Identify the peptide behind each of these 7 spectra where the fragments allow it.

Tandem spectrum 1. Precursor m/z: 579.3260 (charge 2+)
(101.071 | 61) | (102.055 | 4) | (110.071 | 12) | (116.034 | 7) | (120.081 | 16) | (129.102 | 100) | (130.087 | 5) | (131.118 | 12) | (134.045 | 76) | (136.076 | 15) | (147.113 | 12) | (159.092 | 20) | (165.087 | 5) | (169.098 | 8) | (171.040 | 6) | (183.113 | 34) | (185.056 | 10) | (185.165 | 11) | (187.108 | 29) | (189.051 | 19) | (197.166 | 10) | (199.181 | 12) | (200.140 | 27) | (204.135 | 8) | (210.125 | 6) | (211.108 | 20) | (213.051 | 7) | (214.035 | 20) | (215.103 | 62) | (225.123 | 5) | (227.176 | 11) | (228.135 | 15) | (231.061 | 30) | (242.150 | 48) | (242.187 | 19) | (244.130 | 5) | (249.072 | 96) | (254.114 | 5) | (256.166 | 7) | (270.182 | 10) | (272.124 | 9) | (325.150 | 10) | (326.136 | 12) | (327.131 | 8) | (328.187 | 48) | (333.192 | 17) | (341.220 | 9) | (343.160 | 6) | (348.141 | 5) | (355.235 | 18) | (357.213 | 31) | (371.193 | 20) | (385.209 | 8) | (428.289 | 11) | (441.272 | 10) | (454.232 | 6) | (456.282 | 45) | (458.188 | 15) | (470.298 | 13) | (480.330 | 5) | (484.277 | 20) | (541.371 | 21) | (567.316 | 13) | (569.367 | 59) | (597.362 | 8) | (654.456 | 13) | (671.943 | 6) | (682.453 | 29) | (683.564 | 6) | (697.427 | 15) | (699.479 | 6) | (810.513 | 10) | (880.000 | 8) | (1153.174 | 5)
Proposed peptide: LKDVLLQVDD - 99%
Molecular formula: C51H88N12O18 | Explained intensity: 44% | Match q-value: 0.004 | Source protein: Myosin-9 (MYH9, P35579) | Organism: Homo sapiens
Identified fragments:
ion	m/z
Imm-Q	101.071
y(1)-H2O+	116.034
y(1)+	134.045
y(2)-H2O+	231.061
b(2)+	242.187
y(2)+	249.072
DVL internal	328.187
LQV internal	341.220
QVD internal	343.160
y(3)+	348.141
LLQ internal	355.235
b(3)+	357.213
a(4)+	428.289
DVLL internal	441.272
b(4)+	456.282
y(4)-H2O+	458.188
a(5)+	541.371
b(5)+	569.367
a(6)+	654.456
b(6)+	682.453
b(7)+	810.513

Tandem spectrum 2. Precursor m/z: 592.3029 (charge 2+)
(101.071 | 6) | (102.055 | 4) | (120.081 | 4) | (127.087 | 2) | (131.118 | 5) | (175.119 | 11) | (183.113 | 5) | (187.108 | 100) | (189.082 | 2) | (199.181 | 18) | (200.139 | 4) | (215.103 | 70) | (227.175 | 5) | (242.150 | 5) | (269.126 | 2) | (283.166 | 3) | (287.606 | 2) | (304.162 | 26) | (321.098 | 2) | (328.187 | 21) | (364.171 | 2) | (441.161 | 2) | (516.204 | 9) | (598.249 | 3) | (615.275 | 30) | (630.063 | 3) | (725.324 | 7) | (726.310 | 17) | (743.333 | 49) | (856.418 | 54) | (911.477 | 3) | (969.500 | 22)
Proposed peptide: DVLLQVD[-18.0106]DER - 45%; or DVLLQVDD[-18.0106]ER - 45%
Positional isomers that this scan does not fully resolve.
Source protein: Myosin-9 (MYH9, P35579) | Organism: Homo sapiens
Identified fragments, taking the likeliest candidate:
ion	m/z
Imm-Q	101.071
Imm-E	102.055
y(1)+	175.119
a(2)+	187.108
LL-CO internal	199.181
b(2)+	215.103
LL internal	227.175
LQ internal	242.150
y(2)+	304.162
b(3)+	328.187
VD[-18.0106]DE internal	441.161
y(4)+	516.204
y(5)-NH3+	598.249
y(5)+	615.275
y(6)-H2O+	725.324
y(6)-NH3+	726.310
y(6)+	743.333
y(7)+	856.418
y(8)+	969.500

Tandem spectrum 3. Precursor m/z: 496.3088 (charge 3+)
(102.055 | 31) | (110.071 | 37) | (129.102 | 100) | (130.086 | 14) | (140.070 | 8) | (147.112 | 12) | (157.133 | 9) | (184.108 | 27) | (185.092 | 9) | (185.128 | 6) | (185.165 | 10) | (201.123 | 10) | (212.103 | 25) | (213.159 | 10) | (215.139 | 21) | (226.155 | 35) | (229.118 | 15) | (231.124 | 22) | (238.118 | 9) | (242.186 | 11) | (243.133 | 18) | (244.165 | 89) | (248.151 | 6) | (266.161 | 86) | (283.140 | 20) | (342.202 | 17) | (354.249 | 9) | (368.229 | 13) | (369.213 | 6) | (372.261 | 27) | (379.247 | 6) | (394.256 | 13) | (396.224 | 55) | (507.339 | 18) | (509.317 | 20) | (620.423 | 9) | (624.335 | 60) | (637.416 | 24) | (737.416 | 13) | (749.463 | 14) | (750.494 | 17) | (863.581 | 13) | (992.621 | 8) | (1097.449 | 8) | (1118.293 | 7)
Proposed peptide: QT[-18.0106]ALVELLKHKPK - 70%; or QTALVE[-18.0106]LLKHKPK - 5%
Positional isomers that this scan does not fully resolve.
Identified fragments, taking the likeliest candidate:
ion	m/z
Imm-E	102.055
Imm-H	110.071
y(1)-H2O+	129.102
y(1)-NH3+	130.086
y(1)+	147.112
AL-CO internal	157.133
a(2)+	184.108
AL internal	185.128
LV-CO internal	185.165
VE-CO internal	201.123
b(2)+	212.103
LV internal	213.159
EL-CO internal	215.139
y(2)-H2O+	226.155
VE internal	229.118
LK internal	242.186
EL internal	243.133
y(2)+	244.165
KH internal	266.161
b(3)+	283.140
LVE internal	342.202
y(3)-H2O+	354.249
a(4)+	368.229
y(3)+	372.261
LKH internal	379.247
KHK internal	394.256
b(4)+	396.224
LKHK internal	507.339
y(4)+	509.317
b(6)+	624.335
y(5)+	637.416
b(7)+	737.416
y(6)+	750.494
y(7)+	863.581
y(8)+	992.621

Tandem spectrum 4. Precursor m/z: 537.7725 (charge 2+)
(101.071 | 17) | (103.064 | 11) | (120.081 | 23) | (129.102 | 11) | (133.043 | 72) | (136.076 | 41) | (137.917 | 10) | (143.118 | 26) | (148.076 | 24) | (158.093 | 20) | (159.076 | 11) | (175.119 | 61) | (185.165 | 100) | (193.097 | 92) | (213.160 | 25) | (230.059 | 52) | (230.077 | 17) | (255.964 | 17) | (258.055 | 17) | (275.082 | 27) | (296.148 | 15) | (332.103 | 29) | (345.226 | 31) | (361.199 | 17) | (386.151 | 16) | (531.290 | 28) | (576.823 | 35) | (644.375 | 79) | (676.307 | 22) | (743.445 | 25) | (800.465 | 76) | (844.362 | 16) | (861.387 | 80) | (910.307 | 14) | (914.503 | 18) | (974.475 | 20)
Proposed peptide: C[+57.0215]NGVLE[+57.0215]GIR - 75%
Identified fragments:
ion	m/z
a(1)+	133.043
y(1)-NH3+	158.093
y(1)+	175.119
VL-CO internal	185.165
VL internal	213.160
b(2)-NH3+	258.055
b(2)+	275.082
b(3)+	332.103
y(3)+	345.226
y(4)+	531.290
y(5)+	644.375
y(6)+	743.445
y(7)+	800.465
y(8)+	914.503

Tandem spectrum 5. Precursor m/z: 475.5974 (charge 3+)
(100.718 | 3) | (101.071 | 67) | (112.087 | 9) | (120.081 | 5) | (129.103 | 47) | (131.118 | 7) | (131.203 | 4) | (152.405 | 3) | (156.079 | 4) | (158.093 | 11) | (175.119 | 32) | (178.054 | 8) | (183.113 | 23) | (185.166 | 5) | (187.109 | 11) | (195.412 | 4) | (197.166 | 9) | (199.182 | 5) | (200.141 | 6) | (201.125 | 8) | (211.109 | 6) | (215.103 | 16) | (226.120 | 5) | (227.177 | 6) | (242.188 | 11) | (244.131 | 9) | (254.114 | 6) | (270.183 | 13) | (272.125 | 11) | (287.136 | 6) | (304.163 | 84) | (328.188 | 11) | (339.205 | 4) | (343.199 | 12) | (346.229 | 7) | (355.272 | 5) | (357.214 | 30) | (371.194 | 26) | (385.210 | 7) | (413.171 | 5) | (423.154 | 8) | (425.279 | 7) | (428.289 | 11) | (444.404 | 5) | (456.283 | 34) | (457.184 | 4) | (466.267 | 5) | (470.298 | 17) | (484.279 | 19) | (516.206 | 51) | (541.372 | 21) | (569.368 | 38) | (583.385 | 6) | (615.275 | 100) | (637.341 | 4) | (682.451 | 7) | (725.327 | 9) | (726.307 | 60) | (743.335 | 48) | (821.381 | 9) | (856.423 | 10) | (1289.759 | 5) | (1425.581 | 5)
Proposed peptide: LKDVLLQVD[-18.0106]DER - 45%; or LKDVLLQVDD[-18.0106]ER - 45%
Positional isomers that this scan does not fully resolve.
Source protein: Myosin-9 (MYH9, P35579) | Organism: Homo sapiens
Identified fragments, taking the likeliest candidate:
ion	m/z
Imm-Q	101.071
Imm-R-NH3	112.087
y(1)-NH3+	158.093
y(1)+	175.119
DV-CO internal	187.109
LL-CO internal	199.182
DV internal	215.103
LL internal	227.177
b(2)+	242.188
KD internal	244.131
y(2)-NH3+	287.136
y(2)+	304.163
DVL internal	328.188
b(3)-H2O+	339.205
KDV internal	343.199
b(3)+	357.214
a(4)+	428.289
b(4)+	456.283
y(4)+	516.206
a(5)+	541.372
b(5)+	569.368
y(5)+	615.275
b(6)+	682.451
y(6)-H2O+	725.327
y(6)-NH3+	726.307
y(6)+	743.335
y(7)+	856.423

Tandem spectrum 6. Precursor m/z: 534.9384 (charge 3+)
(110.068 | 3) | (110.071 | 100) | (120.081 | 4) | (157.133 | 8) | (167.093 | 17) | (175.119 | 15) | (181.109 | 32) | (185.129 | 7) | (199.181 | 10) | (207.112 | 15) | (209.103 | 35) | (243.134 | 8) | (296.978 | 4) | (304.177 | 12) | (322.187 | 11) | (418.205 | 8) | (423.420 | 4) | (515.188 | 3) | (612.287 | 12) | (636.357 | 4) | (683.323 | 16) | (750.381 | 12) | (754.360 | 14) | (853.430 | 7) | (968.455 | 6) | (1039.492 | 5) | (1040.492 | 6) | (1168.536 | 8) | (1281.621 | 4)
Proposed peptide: HALLEADVAAH[+57.0215]QDR - 75%
Identified fragments:
ion	m/z
Imm-H	110.071
AL-CO internal	157.133
y(1)+	175.119
a(2)+	181.109
AL internal	185.129
b(2)+	209.103
LE internal	243.134
b(3)-H2O+	304.177
b(3)+	322.187
y(3)+	418.205
y(4)+	612.287
y(5)+	683.323
b(7)+	750.381
y(6)+	754.360
y(7)+	853.430
y(8)+	968.455
y(9)+	1039.492
y(9)+ 13C	1040.492
y(10)+	1168.536
y(11)+	1281.621

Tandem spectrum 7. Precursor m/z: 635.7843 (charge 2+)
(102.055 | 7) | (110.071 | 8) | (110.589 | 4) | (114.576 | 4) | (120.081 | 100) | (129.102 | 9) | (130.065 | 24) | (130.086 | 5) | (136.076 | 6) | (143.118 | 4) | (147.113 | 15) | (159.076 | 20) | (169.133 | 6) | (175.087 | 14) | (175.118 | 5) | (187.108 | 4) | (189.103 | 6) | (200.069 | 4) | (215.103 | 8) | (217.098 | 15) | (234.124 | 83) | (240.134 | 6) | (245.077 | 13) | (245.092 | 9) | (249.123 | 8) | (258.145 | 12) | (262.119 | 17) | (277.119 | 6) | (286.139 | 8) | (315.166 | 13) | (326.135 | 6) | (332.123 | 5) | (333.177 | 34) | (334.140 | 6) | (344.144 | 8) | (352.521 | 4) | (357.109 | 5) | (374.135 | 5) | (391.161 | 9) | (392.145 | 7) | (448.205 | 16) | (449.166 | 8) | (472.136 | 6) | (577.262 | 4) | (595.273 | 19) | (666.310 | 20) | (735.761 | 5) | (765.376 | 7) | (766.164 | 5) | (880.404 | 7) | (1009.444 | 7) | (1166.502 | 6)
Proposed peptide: NFEDVAFDE[+57.0215]K - 75%
Identified fragments:
ion	m/z
Imm-E	102.055
Imm-F	120.081
y(1)-H2O+	129.102
y(1)-NH3+	130.086
y(1)+	147.113
DV-CO internal	187.108
DV internal	215.103
a(2)+	234.124
ED internal	245.077
b(2)-NH3+	245.092
FE-CO internal	249.123
b(2)+	262.119
FE internal	277.119
DVA internal	286.139
y(2)-H2O+	315.166
EDV-H2O internal	326.135
y(2)+	333.177
AFD internal	334.140
EDV internal	344.144
b(3)-NH3+	374.135
b(3)+	391.161
FED internal	392.145
y(3)+	448.205
FDE[+57.0215] internal	449.166
y(4)-H2O+	577.262
y(4)+	595.273
y(5)+	666.310
y(6)+	765.376
y(7)+	880.404
y(8)+	1009.444

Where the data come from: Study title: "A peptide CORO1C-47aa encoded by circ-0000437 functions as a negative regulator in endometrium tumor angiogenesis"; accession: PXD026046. Species: Homo sapiens. Proteins were proteolysed with trypsin. Precursors were fragmented using HCD; instrument: LTQ Orbitrap Elite.